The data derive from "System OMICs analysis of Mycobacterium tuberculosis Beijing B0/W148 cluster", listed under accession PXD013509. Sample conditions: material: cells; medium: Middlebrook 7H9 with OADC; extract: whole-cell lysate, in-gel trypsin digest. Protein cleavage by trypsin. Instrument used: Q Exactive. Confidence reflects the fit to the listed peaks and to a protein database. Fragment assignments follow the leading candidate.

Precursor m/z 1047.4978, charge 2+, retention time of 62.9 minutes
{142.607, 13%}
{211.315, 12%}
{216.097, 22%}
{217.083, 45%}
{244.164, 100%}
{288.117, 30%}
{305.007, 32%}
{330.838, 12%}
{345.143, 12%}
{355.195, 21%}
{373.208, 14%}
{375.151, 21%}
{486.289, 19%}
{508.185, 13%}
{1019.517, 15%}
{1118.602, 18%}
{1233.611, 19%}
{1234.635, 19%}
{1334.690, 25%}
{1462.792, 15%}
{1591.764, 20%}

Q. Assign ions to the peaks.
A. 216.097 SQ internal; 217.083 b2; 244.164 y2; 288.117 b3; 355.195 y3-H2O; 373.208 y3; 375.151 b4; 486.289 y4; 1019.517 y9; 1118.602 y10; 1233.611 y11; 1334.690 y12; 1591.764 y14

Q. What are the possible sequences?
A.
- TDASQEQTDVESFAVLEPK [0.99]